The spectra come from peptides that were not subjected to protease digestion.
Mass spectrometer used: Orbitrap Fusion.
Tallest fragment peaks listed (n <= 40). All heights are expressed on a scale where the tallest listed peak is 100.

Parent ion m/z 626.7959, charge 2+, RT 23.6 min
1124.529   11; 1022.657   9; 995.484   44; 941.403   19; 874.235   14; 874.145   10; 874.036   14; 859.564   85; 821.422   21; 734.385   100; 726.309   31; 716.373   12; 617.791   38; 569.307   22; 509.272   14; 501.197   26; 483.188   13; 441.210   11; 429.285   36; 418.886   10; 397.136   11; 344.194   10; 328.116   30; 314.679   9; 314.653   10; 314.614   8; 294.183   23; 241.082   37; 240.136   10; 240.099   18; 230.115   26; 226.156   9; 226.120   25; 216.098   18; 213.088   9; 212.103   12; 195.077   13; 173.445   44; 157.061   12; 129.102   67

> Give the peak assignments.
y2 at 294.183 | y4 at 509.272 | y6 at 734.385 | y7 at 821.422 | y9 at 995.484 | y10 at 1124.529 | y6-H2O at 716.373 | b2-H2O at 240.099 | b2-NH3 at 241.082 | b3-NH3 at 328.116 | b5-H2O at 501.197 | b7-H2O at 726.309 | b9-H2O at 941.403 | a2 at 230.115 | p-H2O++ at 617.791 | QS internal at 216.098 | PQ internal at 226.120 | SQK internal at 344.194 | PQSQ internal at 441.210 | PQSQK internal at 569.307

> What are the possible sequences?
QESSSPQSQKF (99%)

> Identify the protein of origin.
Glutamine and serine-rich protein 1 (QSER1, Q2KHR3), residues 505 to 515.

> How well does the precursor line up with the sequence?
The calculated m/z comes out at 626.7938, for an error of +3.3 ppm.

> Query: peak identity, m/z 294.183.
The peak at m/z 294.183 comes from y2, that is, the last 2 residues (KF), charge 1+.